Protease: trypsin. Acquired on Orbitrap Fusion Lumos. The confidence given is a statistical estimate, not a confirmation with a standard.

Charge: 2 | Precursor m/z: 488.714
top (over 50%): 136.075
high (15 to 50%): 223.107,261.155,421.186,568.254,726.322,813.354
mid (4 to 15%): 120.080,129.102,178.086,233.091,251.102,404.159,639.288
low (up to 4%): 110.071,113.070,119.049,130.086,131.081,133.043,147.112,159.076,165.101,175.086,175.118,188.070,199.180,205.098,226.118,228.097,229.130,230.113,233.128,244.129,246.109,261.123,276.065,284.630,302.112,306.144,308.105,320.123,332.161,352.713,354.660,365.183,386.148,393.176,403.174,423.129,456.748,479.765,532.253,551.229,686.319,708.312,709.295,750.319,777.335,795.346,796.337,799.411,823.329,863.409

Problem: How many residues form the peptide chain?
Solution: Length: 8 residues.

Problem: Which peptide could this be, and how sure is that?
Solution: YSSAFC[Carbamidomethyl]NK
Confidence: secure, 99%

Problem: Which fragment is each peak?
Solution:
  147.112 y(1)+
  261.155 y(2)+
  421.186 y(3)+
  568.254 y(4)+
  284.630 y(4)++
  639.288 y(5)+
  726.322 y(6)+
  813.354 y(7)+
  251.102 b(2)+
  129.102 y(1)-H2O+
  130.086 y(1)-NH3+
  244.129 y(2)-NH3+
  403.174 y(3)-H2O+
  404.159 y(3)-NH3+
  551.229 y(4)-NH3+
  708.312 y(6)-H2O+
  709.295 y(6)-NH3+
  354.660 y(6)-H2O++
  795.346 y(7)-H2O+
  233.091 b(2)-H2O+
  320.123 b(3)-H2O+
  223.107 a(2)+
  131.081 internal SA-CO
  159.076 internal SA
  228.097 internal SSA-H2O
  246.109 internal SSA
  306.144 internal SAF
  308.105 internal FC[Carbamidomethyl]
  393.176 internal SSAF
  120.080 imm(F)
  133.043 imm(C(cam))
  136.075 imm(Y)

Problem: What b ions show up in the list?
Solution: b2.